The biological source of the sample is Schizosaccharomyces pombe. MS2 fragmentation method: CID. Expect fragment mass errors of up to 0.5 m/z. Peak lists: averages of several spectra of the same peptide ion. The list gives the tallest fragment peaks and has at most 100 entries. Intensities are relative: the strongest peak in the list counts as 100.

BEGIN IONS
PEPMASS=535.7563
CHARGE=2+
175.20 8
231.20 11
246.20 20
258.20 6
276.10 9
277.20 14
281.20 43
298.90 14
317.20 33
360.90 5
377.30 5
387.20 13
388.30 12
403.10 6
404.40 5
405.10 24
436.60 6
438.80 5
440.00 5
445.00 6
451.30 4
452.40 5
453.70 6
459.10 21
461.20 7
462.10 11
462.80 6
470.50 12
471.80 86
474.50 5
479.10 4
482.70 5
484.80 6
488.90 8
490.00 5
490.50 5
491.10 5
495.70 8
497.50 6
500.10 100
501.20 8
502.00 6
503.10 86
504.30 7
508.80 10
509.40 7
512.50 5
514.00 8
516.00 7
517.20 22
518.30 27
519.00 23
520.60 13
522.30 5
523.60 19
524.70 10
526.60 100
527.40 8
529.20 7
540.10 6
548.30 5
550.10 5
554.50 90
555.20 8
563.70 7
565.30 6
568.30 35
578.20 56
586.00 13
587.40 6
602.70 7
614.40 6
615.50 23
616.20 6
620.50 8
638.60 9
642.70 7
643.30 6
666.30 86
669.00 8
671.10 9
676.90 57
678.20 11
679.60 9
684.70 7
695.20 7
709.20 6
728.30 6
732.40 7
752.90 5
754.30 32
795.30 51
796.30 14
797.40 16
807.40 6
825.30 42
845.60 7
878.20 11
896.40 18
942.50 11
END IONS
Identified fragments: y1 at 175.20; y2 at 246.20; b3 at 276.10; y3 at 317.20; b4-18 at 387.20; b4 at 405.10; y7^2 at 471.80; y4 at 503.10; y4+i at 504.30; prec-18^2 at 526.60; b5 at 568.30; y5 at 666.30; b6 at 754.30; y6 at 795.30; y6+i at 796.30; b7-18 at 807.40; b7 at 825.30; b8 at 896.40; y7 at 942.50
Peptide call: GAFEYWAAR
Probability: 99%
Mods: none
Monoisotopic mass: 1069.4981 Da
Cleavages seen: 7 of 8
Species: Schizosaccharomyces pombe
Residues the ladder does not order: G1-A2